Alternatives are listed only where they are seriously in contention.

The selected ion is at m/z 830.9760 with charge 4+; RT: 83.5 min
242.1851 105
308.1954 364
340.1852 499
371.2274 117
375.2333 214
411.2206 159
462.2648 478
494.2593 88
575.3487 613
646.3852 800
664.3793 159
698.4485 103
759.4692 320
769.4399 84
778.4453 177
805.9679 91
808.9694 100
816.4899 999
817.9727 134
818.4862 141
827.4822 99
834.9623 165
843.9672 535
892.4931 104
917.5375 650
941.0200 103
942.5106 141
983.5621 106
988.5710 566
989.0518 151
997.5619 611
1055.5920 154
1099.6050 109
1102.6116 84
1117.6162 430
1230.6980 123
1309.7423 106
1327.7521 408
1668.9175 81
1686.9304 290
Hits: {"LKELTLEDLKITGTMPPLPLEATGLALSSLR": "almost certain"}
Modifications: none
Formula: C149H258N36O46S
Explained intensity: 94%
Bonds covered: 20 of 30
Protein match: Monocyte differentiation antigen CD14 (CD14, P08571)
Protein positions: 118-148
Neutral mass: 3319.875 Da
Ions assigned: b2 = 242.1851, internal PPL = 308.1954, internal PLE = 340.1852, b3 = 371.2274, y3 = 375.2333, internal PLEA = 411.2206, y4 = 462.2648, y5 = 575.3487, y6 = 646.3852, y13^2+ = 664.3793, y7 = 759.4692, y15^2+ = 769.4399, b14^2+ = 778.4453, y16-H2O^2+ = 808.9694, y8 = 816.4899, y16^2+ = 817.9727, b7 = 827.4822, b15-H2O^2+ = 834.9623, b15^2+ = 843.9672, b16^2+ = 892.4931, y9 = 917.5375, b17^2+ = 941.0200, b8 = 942.5106, y10 = 988.5710, b18-NH3^2+ = 989.0518, b18^2+ = 997.5619, b9 = 1055.5920, y11-H2O = 1099.6050, y11 = 1117.6162, y12 = 1230.6980, y13-H2O = 1309.7423, y13 = 1327.7521, b15-H2O = 1668.9175, b15 = 1686.9304

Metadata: Source species: Homo sapiens. Sample details: material: urine; method: MStern blot, Q Exactive, 75 min gradient, DDA. Protease for the digest: trypsin. These are HCD spectra.